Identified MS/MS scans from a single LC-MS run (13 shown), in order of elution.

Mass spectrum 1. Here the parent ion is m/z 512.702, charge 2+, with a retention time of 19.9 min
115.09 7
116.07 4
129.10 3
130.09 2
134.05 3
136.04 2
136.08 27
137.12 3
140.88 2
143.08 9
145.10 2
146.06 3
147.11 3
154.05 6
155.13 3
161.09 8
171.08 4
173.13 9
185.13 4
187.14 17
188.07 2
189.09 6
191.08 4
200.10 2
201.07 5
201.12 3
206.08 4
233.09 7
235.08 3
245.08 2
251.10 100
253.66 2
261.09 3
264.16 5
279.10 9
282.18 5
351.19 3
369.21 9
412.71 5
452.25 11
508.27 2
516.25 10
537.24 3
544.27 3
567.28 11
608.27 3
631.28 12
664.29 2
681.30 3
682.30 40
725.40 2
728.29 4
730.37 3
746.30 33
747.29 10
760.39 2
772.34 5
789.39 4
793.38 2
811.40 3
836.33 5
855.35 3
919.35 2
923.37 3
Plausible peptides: {"TSC[+125.0477]ADM[+15.9949]QK": 0.90}
Fragment assignments: a2 161.09, b2 189.09, y6-CH4SO 772.34, y6 836.33, b2-H2O 171.08, y5 608.27, y1-H2O 129.10, y7 923.37, y1 147.11, y4 537.24, y1-NH3 130.09

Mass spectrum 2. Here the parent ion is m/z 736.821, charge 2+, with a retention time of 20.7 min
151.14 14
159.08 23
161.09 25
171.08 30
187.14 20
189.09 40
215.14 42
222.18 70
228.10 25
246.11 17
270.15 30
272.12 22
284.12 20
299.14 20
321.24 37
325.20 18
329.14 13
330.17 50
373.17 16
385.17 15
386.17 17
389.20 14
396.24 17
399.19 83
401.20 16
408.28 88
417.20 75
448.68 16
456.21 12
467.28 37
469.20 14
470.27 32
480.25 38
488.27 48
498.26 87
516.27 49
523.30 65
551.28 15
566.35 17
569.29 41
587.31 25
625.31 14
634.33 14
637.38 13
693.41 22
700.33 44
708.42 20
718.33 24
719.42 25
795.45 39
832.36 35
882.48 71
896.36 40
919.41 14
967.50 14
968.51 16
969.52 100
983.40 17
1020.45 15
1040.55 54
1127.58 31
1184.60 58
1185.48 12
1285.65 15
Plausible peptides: {"TSVTTSPQSDM(ox)M(ox)R": 0.90}
Modifications: oxidation on M11 and oxidation on M12 | Elemental formula: C56H97N17O25S2
Fragment assignments: b2 189.09, y7 896.36, y7-CH4SO 832.36, b3-H2O 270.15, b2-H2O 171.08, a2 161.09, y8 983.40, y7(2+) 448.68, b4 389.20, y10 1185.48

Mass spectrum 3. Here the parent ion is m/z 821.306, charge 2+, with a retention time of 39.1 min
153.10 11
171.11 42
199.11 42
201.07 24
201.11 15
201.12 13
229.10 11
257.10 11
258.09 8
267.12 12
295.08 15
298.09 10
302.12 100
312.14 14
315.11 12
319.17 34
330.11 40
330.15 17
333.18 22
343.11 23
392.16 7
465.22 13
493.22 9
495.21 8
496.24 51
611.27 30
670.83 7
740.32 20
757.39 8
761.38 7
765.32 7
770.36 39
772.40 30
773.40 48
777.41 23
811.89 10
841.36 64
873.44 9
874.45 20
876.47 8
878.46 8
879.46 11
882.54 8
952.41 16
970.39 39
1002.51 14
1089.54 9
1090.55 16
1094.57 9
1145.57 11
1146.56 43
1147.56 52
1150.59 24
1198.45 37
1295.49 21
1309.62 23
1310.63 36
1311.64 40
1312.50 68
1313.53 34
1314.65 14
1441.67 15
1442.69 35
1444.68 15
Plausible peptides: {"TC[+125.0477]NC[+125.0477]ETEDYGEK": 0.90}
Fragment assignments: a2 302.12, y10 1312.50, y7 841.36, y4 496.24, b2 330.11, y8 970.39, y9 1198.45, y5 611.27, y3 333.18, y10-NH3 1295.49, y6 740.32, y8-H2O 952.41

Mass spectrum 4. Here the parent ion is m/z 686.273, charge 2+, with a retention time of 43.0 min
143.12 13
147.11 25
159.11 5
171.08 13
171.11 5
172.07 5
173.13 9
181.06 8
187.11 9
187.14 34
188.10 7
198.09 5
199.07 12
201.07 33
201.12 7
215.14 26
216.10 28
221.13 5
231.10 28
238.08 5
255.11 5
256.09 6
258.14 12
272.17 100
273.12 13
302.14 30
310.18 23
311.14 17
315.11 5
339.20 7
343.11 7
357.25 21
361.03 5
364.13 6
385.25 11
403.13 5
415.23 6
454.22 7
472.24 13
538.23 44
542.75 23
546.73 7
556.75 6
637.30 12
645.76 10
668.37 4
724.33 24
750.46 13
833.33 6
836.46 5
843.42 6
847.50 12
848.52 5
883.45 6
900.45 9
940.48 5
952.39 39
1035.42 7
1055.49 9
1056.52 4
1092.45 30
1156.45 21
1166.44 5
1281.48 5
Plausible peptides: {"TNGM[+15.9949]C[+125.0477]SVC[+125.0477]YK": 0.90}
Fragment assignments: y3 538.23, y6 952.39, y8-CH4SO 1092.45, b2 216.10, y1 147.11, y5 724.33, y2 310.18, y8 1156.45, b3 273.12, y4 637.30, b2-NH3 199.07, y7-CH4SO 1035.42, a2 188.10, b3-NH3 256.09, b3-H2O 255.11, b2-H2O 198.09, b4-NH3 403.13

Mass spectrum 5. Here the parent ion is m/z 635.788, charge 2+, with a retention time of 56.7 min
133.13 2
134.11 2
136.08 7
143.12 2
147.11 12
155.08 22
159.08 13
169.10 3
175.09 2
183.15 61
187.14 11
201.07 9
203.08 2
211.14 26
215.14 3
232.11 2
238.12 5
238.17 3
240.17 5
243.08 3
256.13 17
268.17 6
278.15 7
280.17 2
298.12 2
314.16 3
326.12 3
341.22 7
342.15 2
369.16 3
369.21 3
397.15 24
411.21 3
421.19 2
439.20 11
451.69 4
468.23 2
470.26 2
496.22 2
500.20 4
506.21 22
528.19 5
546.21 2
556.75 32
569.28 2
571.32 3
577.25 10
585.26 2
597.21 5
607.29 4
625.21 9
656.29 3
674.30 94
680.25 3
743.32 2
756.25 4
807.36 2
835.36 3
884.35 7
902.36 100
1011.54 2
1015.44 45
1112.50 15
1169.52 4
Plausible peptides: {"TGPLC[+125.0477]PAC[+125.0477]MK": 0.90}
Fragment assignments: y6 902.36, y5 674.30, PL-CO internal 183.15, y7 1015.44, y8(2+) 556.75, PL internal 211.14, C[+125.0477]PA internal 397.15, GP internal 155.08, y3 506.21, b3 256.13, y8 1112.50, b2 159.08, y1 147.11, PLC[+125.0477] internal 439.20, y4 577.25, C[+125.0477]PAC[+125.0477] internal 625.21, a4 341.22, y2 278.15, GPL internal 268.17, PAC[+125.0477]M internal 528.19, b3-H2O 238.12, PLC[+125.0477]PA internal 607.29, y6(2+) 451.69, y9 1169.52, PA internal 169.10, LC[+125.0477]-CO internal 314.16, C[+125.0477]P internal 326.12, b4 369.21, C[+125.0477]P-CO internal 298.12, y9(2+) 585.26, GPLC[+125.0477] internal 496.22, LC[+125.0477] internal 342.15

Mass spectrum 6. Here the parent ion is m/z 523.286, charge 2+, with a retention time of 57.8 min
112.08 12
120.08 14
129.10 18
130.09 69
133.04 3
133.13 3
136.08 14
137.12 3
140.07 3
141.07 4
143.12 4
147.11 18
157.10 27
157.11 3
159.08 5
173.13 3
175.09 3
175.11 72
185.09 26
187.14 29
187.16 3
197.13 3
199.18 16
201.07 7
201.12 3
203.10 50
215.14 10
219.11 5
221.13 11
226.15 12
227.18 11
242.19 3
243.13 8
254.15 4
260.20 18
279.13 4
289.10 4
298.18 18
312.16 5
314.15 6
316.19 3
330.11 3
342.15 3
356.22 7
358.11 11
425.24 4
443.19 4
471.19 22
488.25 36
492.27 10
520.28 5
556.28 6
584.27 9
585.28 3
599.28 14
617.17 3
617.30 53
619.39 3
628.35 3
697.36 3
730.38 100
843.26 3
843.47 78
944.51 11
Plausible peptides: {"TTIIEC[+125.0477]LK": 0.90}
Fragment assignments: y5 730.38, y6 843.47, a2 175.11, y1-NH3 130.09, y4 617.30, b2 203.10, y3 488.25, TI-CO internal 187.14, b2-H2O 185.09, IEC[+125.0477] internal 471.19, y1-H2O 129.10, y1 147.11, y2 260.20, b3-H2O 298.18, II-CO internal 199.18, y4-H2O 599.28, y7 944.51, EC[+125.0477] internal 358.11, II internal 227.18, TI internal 215.14, IE internal 243.13, IIE internal 356.22, C[+125.0477]L-CO internal 314.15, C[+125.0477]L internal 342.15, EC[+125.0477]-CO internal 330.11, y2-H2O 242.19, b3 316.19, TI-H2O internal 197.13

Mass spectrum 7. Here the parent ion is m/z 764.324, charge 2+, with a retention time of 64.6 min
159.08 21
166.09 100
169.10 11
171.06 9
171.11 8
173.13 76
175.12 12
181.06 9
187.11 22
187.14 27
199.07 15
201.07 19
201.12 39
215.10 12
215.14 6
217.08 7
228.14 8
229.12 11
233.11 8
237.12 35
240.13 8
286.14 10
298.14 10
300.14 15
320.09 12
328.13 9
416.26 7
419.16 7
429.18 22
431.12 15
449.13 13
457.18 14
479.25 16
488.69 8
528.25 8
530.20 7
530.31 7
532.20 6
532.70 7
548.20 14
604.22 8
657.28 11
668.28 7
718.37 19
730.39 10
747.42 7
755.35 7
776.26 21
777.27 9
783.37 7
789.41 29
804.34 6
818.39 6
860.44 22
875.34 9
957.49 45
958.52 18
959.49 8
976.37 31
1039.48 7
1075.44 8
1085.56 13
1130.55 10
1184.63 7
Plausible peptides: {"TVC[+125.0477]VEM[+15.9949]GDVESAF": 0.90}
Fragment assignments: y1 166.09, a2 173.13, b2 201.12, y2 237.12, b8 976.37, b3 429.18, C[+125.0477]VE internal 457.18, EM[+15.9949]GD internal 449.13, M[+15.9949]GD internal 320.09, b5 657.28, b9 1075.44, b4 528.25, M[+15.9949]GDV internal 419.16, b6 804.34

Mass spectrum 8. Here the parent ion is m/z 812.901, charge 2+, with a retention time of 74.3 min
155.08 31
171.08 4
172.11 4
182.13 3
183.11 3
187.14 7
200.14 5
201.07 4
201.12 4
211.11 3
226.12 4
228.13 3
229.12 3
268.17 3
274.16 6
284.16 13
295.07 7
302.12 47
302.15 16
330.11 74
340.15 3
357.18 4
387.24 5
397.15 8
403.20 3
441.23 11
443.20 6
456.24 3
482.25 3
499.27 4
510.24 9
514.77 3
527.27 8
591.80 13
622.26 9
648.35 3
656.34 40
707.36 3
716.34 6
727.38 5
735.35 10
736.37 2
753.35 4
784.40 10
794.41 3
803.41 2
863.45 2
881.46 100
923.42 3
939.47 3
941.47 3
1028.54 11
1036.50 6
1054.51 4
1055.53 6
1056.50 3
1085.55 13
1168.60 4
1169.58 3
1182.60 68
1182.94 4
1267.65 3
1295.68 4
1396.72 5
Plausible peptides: {"TC[+125.0477]LPGFPGAPC[+125.0477]AIK": 0.90}
Fragment assignments: y8 881.46, b2 330.11, y11 1182.60, a2 302.12, y5 656.34, PG internal 155.08, PGF internal 302.15, y10 1085.55, y11(2+) 591.80, y8(2+) 441.23, y7 784.40, PC[+125.0477]AI internal 510.24, PGAPC[+125.0477]A internal 622.26, PGFPGA internal 527.27, APC[+125.0477] internal 397.15, b3 443.20, y6 727.38, y12 1295.68, PGA internal 226.12, y9(2+) 514.77, y12(2+) 648.35, LPG internal 268.17

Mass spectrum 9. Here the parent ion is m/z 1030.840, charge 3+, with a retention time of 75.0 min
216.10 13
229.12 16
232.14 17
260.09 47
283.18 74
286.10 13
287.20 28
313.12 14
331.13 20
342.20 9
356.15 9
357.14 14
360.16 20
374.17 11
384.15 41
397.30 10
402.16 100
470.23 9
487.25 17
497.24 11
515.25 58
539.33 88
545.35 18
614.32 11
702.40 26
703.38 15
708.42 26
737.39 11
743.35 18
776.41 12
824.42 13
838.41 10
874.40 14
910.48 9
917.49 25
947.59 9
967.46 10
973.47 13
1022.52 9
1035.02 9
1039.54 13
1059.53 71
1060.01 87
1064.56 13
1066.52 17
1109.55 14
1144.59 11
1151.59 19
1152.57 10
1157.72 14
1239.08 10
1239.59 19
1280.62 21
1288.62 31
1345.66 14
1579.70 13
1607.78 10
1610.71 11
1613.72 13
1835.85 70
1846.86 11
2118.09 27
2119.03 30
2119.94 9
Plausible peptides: {"SGDAAIVEMVPGKPMC[+125.0477]VESFSQYPPLGR": 0.90}
Fragment assignments: b5 402.16, y5 539.33, PGK internal 283.18, y18(2+) 1059.53, y15 1835.85, b6 515.25, b3 260.09, b5-H2O 384.15, y22(2+) 1288.62, y6 702.40, y8 917.49, y11 1280.62, b4 331.13, VEM internal 360.16, y10 1151.59, y21(2+) 13C 1239.59, b8 743.35, a6 487.25, y2 232.14, VE internal 229.12, b9 874.40, b4-H2O 313.12, b10 973.47, SQ internal 216.10, y9 1064.56, b7 614.32, b6-H2O 497.24, a5 374.17, y21(2+) 1239.08, IVE internal 342.20

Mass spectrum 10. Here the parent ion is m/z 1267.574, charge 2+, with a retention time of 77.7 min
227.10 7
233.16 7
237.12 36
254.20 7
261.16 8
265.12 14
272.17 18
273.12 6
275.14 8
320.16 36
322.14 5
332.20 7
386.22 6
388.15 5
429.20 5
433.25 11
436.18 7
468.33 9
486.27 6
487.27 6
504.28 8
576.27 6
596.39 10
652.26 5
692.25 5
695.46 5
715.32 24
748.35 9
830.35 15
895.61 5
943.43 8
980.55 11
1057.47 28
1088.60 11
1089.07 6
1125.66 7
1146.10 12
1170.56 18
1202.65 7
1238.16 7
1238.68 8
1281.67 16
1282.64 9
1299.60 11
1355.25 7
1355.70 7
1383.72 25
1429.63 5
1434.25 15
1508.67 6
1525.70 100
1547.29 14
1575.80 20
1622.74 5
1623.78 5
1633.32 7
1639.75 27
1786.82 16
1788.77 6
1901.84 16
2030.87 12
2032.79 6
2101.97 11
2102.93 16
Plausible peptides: {"TAFLAEDFNPEEINLDC[+125.0477]TNPR": 0.90}
Fragment assignments: y12 1525.70, b3 320.16, y8 1057.47, y13 1639.75, y5 715.32, y9 1170.56, y2 272.17, y14 1786.82, y15 1901.84, y6 830.35, y16 2030.87, y10 1299.60, b4 433.25, b7 748.35, b5 504.28, y7 943.43, FL internal 261.16, AFL internal 332.20, PE internal 227.10, FL-CO internal 233.16, y12-NH3 1508.67, y4 487.27, y3 386.22, b5-H2O 486.27, LAED internal 429.20

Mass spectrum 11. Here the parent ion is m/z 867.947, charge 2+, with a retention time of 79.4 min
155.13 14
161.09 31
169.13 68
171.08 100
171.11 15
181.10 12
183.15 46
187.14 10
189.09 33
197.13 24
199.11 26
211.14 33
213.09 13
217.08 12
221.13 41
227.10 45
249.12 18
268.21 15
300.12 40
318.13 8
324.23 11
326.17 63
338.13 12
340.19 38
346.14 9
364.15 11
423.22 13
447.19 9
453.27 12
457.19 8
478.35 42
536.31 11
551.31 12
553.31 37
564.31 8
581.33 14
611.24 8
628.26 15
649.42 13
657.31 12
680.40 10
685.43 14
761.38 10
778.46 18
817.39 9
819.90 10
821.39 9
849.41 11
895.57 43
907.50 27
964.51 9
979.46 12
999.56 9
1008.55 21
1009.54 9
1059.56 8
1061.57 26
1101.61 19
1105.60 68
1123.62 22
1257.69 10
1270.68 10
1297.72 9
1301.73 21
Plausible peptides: {"TFDTFC[+125.0477]PLGPALVTK": 0.90}
Fragment assignments: y10-H2O 1105.60, y9 895.57, a2 221.13, y10-H2O(2+) 553.31, y10 1123.62, b2 249.12, y7 685.43, b3 364.15, y11 1270.68, b4-H2O 447.19, b3-H2O 346.14

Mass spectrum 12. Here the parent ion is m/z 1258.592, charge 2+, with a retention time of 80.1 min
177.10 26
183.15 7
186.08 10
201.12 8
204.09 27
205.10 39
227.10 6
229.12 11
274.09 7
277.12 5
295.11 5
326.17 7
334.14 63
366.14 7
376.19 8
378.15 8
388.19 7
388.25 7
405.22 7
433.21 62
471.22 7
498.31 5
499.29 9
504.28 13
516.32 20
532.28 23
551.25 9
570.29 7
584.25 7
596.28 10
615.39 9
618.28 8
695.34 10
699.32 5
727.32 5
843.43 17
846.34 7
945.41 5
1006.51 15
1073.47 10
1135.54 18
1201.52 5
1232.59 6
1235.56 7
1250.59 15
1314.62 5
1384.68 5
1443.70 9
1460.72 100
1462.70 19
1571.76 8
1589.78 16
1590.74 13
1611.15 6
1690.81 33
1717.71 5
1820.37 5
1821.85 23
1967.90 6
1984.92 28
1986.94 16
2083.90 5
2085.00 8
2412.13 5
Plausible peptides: {"GFEVVYMTEPIDEYC[+125.0477]VQQLK": 0.90}
Fragment assignments: y11 1460.72, b3 334.14, b4 433.21, b2 205.10, y13 1690.81, y15 1984.92, a2 177.10, y14 1821.85, b5 532.28, y4 516.32, y8 1135.54, y6 843.43, y12 1589.78, y7 1006.51, y9 1250.59, a5 504.28, EV internal 229.12, b6 695.34, y4-NH3 499.29, y5 615.39, y11-NH3 1443.70, PIDEY internal 618.28, EV-CO internal 201.12, y12-H2O 1571.76, FEV internal 376.19, a4 405.22, PID internal 326.17, y3 388.25, PIDEYC[+125.0477] internal 846.34, C[+125.0477]VQQ internal 584.25, EP internal 227.10, y15-NH3 1967.90, y4-H2O 498.31, FE internal 277.12

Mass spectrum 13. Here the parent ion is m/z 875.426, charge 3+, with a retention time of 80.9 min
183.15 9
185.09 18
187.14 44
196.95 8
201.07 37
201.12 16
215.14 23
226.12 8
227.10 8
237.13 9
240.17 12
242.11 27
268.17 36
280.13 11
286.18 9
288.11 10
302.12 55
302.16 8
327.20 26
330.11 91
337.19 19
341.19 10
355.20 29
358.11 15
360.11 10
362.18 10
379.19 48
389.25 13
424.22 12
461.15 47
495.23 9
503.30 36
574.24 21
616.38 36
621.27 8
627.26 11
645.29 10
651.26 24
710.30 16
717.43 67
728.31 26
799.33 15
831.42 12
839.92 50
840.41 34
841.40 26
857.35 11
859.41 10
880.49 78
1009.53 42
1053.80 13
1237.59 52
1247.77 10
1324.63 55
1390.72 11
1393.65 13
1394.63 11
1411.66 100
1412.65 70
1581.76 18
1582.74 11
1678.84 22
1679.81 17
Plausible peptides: {"TC[+125.0477]MIATISPGISSC[+125.0477]EYTLNTLR": 0.90}
Fragment assignments: y11 1411.66, b2 330.11, y7 880.49, y6 717.43, y10 1324.63, a2 302.12, y9 1237.59, y14(2+) 839.92, b3 461.15, TI-CO internal 187.14, y8 1009.53, y4 503.30, PGI internal 268.17, y5 616.38, ISPG internal 355.20, SPG internal 242.11, b6-H2O 728.31, b7-H2O 841.40, TI internal 215.14, b4 574.24, SP internal 185.09, y13 1581.76, IS internal 201.12, C[+125.0477]E internal 358.11, y11-H2O 1393.65, y3 389.25, a7 831.42, b5-H2O 627.26, y11-NH3 1394.63, b7 859.41, C[+125.0477]M internal 360.11, IAT internal 286.18

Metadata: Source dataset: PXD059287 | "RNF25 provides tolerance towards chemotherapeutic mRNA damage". Sample species: Homo sapiens. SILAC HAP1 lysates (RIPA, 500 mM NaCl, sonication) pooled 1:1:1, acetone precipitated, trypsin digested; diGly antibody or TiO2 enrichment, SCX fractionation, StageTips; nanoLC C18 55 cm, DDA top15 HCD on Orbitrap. Conditions of this sample: strain: HAP1; material: cells; dose: 5 µM; time: 4 hours; extract: diGly (ubiquitin remnant) peptide enrichment. Cleaved with trypsin. Spectra were recorded on Q Exactive Plus using HCD fragmentation.